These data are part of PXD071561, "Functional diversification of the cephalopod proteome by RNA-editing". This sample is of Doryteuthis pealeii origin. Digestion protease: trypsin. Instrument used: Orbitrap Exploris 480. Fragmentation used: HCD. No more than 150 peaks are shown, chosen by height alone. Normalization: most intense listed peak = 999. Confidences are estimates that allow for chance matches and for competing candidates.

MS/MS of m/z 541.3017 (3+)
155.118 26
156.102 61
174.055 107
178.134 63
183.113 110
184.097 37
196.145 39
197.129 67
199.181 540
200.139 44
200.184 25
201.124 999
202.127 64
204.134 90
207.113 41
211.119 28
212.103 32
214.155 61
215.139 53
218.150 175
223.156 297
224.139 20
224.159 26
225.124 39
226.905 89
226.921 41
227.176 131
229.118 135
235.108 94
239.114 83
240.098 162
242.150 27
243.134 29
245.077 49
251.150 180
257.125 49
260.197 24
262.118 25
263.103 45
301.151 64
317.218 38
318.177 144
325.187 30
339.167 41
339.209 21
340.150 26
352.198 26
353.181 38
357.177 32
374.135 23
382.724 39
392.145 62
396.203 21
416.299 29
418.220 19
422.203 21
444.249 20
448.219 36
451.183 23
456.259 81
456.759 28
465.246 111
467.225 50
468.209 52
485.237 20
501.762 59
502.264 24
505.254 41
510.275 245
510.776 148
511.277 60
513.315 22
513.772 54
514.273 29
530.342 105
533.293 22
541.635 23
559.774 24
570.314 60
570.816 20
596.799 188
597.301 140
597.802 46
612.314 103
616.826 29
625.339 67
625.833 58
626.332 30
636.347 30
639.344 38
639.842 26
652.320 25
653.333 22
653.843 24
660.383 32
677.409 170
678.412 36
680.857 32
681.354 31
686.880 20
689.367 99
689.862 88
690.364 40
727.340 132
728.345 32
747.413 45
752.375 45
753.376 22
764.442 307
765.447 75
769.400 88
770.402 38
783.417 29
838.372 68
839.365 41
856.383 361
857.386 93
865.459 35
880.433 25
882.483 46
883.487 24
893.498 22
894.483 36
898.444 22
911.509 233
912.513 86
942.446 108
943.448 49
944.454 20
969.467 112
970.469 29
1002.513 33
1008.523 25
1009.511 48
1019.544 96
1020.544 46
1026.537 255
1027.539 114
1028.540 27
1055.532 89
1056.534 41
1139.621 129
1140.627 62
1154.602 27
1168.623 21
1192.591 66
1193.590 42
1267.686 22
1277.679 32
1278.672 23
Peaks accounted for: 200.139 y(2)-H2O, 201.124 y(2)-NH3, 202.127 y(2)-NH3+i, 218.150 y(2), 223.156 a(2), 224.159 a(2)+i, 251.150 b(2), 317.218 y(3), 396.203 b(3)-H2O, 444.249 b(7)(2+), 501.762 b(8)(2+), 502.264 b(8)(2+)+i, 596.799 b(9)(2+), 597.301 b(9)(2+)+i, 597.802 b(9)(2+)+2i, 1002.513 b(8), 1192.591 b(9), 1193.590 b(9)+i
Candidate sequences:
- HIYARVFDW(kyn)IVAK 90%
Source protein: Myosin heavy chain V (MyoV, Q9U487)